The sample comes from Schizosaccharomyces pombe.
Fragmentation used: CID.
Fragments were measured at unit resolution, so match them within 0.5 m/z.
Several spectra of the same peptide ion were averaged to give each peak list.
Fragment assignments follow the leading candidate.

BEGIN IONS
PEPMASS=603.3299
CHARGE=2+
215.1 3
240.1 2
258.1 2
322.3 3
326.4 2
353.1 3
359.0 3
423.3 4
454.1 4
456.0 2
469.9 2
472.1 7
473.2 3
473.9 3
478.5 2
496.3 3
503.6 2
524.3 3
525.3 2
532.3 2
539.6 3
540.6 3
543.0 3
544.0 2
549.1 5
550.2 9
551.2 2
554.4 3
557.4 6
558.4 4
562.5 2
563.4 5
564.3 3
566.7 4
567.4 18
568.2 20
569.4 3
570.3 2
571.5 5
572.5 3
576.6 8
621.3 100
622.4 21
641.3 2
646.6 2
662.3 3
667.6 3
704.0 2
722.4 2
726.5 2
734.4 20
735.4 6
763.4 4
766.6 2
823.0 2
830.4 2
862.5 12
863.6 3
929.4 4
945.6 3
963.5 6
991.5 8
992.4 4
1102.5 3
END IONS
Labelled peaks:
322.3 → y2
423.3 → y3
524.3 → y4
621.3 → y5
734.4 → y6
862.5 → y7
991.5 → y8
215.1 → b2
567.4 → b5-H2O
568.2 → b5-NH3
622.4 → y5 M+1
735.4 → y6 M+1
863.6 → y7 M+1
992.4 → y8 M+1
Rank 1: LTEQLPTTFR (confidence 99%)
PTMs: none
Formula: C54H88N14O17
Theoretical neutral mass: 1204.6452 Da
Explained intensity: 58%
Backbone bonds with an ion: 7 of 9
Protein match: Multisite-specific tRNA:(cytosine-C(5))-methyltransferase trm4a (trm4a, Q9HGQ2)